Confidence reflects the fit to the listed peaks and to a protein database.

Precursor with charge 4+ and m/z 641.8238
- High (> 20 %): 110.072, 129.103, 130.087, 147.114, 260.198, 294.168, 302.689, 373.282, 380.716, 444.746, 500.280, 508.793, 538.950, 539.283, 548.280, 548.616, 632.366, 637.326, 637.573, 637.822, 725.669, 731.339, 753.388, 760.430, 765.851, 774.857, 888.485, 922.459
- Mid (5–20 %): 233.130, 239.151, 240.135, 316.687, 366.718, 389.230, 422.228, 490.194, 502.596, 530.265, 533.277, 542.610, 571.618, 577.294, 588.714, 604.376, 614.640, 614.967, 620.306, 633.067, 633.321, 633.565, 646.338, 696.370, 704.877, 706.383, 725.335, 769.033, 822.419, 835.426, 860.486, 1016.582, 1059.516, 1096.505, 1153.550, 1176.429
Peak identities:
* 147.114 = y1 +K
* 260.198 = y2 +L
* 373.282 = y3 +L
* 706.383 = y6 +MSD
* 835.426 = y7 +E
* 922.459 = y8 +S
* 1059.516 = y9 +H
* 530.265 = y9++
* 774.857 = y13++
* 294.168 = b2 +HR
* 422.228 = b3 +Q
* 632.366 = b5 +PL
* 316.687 = b5++
* 760.430 = b6 +Q
* 380.716 = b6++
* 888.485 = b7 +Q
* 444.746 = b7++
* 1016.582 = b8 +K
* 508.793 = b8++
* 696.370 = b11++ +PYN[Deamidated]
* 753.388 = b12++ +N
* 502.596 = b12+++
* 548.280 = b13+++ +H
* 577.294 = b14+++ +S
* 620.306 = b15+++ +E
* 1096.505 = b18++ +MSD
* 731.339 = b18+++
* 769.033 = b19+++ +L
* 129.103 = y1-H2O
* 130.087 = y1-NH3
* 765.851 = y13-H2O++
* 500.280 = b8-NH3++
* 860.486 = a7
* 637.326 = precursor-H2O++++
* 637.573 = precursor-NH3++++
* 490.194 = internal-PYN[Deamidated]N
* 110.072 = immonium H
* 548.616 = b13+++ 13C
* 637.822 = precursor-NH3++++ 13C
Peptide call: HRQPLQQKPYN[Deamidated]NHSEMSDLLK
Confidence: 85%
Runners-up: HRQPLQQKPYNN[Deamidated]HSEMSDLLK 15%
The peaks do not settle the modification site.
Modifications: deamidation on N11
Formula: C110H174N34O35S
Monoisotopic mass: 2563.2602 Da
Precursor error: +2.3 ppm
Bond coverage: 14 of 20
Protein match: m7GpppN-mRNA hydrolase (DCP2, Q8IU60)
Organism: Homo sapiens
Measured neutral mass: 2563.266 Da
Residues the ladder does not order: H1-R2, P4-L5, P9-N11, M16-D18

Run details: Organism of origin: Homo sapiens. For digestion, trypsin was used. The spectra were recorded with HCD fragmentation.